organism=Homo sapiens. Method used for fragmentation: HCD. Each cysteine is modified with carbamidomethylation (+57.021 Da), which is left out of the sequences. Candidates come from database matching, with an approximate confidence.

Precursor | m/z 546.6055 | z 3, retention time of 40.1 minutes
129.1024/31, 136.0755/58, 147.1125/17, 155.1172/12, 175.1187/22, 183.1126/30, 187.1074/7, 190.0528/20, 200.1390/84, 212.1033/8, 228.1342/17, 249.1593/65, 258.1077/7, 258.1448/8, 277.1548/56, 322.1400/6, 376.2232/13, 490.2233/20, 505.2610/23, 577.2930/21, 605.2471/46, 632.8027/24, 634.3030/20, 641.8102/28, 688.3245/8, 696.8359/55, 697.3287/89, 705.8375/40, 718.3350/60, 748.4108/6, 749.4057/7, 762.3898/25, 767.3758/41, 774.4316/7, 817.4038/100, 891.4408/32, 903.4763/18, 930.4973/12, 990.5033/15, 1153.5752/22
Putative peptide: NLQEYVEKETQEK (0.99)
Mods: none; Elemental formula: C70H112N18O27; Monoisotopic mass: 1636.7944 Da; Error: +0.1 ppm; Share of listed intensity explained: 52%; Source protein: Microtubule-associated tumor suppressor candidate 2 (MTUS2, Q5JR59); Position in protein: 1307-1319; Observed mass: 1636.795 Da; Stretches of unproven order: N1-L2, T10-E12
Peak identities: y11-NH3^2 (697.3287) | a2 (200.1390) | imm. Y (136.0755) | y11-H2O^2 (696.8359) | y11^2 (705.8375) | y7 (891.4408) | y1-H2O (129.1024) | y10^2 (641.8102) | y6 (762.3898) | y10-H2O^2 (632.8027) | y4 (505.2610) | y9 (1153.5752) | y9^2 (577.2930) | y5 (634.3030) | b2 (228.1342) | y1 (147.1125) | y8 (990.5033) | y2-H2O (258.1448) | int(QE) (258.1077)